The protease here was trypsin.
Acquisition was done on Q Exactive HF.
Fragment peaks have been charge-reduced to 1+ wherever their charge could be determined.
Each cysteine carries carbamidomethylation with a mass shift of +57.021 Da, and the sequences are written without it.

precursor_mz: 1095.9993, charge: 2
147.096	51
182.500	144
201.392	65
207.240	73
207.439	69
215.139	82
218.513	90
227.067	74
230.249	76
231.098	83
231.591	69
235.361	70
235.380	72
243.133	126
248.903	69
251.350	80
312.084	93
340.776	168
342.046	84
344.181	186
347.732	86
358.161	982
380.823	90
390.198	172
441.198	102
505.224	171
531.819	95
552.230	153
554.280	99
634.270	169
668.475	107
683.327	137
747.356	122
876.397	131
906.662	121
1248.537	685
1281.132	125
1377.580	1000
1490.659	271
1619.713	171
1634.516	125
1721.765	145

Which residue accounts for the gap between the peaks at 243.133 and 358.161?
The observed gap, 115.028, agrees with the residue mass of aspartate (D), 115.027.

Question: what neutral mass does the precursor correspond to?
2189.984 Da; that is (m/z − 1.00728) times 2.

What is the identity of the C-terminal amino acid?
Lysine [K].

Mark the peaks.
390.198 y3 | 505.224 y4 | 634.270 y5 | 747.356 y6 | 876.397 y7 | 1248.537 y10 | 1377.580 y11 | 1490.659 y12 | 1619.713 y13 | 243.133 b2 | 358.161 b3 | 554.280 b5-H2O | 683.327 b6-H2O | 215.139 a2 | 231.098 TE internal | 344.181 LTE internal

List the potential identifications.
1) IEDLTELEGWEELEDNEK	0.99

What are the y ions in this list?
y3, y4, y5, y6, y7, y10, y11, y12 and y13.

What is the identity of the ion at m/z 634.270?
The peak at m/z 634.270 is assigned to y5, which represents the last 5 residues (EDNEK), charge 1+.